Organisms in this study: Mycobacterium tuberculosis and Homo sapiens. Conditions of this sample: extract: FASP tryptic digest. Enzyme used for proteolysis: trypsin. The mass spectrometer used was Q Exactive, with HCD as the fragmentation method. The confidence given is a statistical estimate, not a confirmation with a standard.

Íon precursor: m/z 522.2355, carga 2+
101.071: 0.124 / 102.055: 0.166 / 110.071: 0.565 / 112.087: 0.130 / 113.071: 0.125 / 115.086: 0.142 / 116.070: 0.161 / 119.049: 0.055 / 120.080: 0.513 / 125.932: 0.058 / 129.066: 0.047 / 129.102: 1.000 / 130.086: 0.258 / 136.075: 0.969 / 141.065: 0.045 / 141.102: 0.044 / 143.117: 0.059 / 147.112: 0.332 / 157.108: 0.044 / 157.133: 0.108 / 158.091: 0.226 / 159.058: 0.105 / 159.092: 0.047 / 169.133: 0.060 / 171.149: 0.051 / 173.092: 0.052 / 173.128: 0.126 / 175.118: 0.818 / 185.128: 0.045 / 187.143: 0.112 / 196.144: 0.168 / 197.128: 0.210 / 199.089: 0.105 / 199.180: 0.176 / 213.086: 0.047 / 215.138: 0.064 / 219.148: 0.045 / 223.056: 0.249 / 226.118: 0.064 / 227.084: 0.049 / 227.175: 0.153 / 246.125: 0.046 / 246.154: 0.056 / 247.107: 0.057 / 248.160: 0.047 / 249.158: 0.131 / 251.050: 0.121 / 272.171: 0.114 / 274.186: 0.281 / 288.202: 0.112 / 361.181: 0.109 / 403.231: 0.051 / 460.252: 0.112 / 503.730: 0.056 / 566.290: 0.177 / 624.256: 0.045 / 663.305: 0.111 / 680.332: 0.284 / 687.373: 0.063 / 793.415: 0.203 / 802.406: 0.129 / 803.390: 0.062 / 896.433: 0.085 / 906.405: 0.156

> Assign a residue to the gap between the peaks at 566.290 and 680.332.
Observed difference: 114.042. Matching residue: asparagine (N). Residue mass: 114.043.

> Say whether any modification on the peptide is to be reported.
Yes, list oxidation on M1.

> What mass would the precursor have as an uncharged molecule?
It is 1042.456 Da, since (m/z − 1.00728) × 2 gives that value.

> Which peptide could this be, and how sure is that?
{"M(+15.99)CLNYEVR": "99%"}

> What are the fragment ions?
m/z 102.055: immonium E
m/z 112.087: immonium R-NH3
m/z 136.075: immonium Y
m/z 157.108: y1-H2O
m/z 158.091: y1-NH3
m/z 175.118: y1
m/z 223.056: a2
m/z 251.050: b2
m/z 274.186: y2
m/z 403.231: y3
m/z 566.290: y4
m/z 663.305: y5-NH3
m/z 680.332: y5
m/z 793.415: y6
m/z 896.433: y7
Probable second peptide in the scan: QLDNIVGER, charge 2, m/z 522.28; its peaks: y3 361.181, y4 460.252, y6 687.373, y7 802.406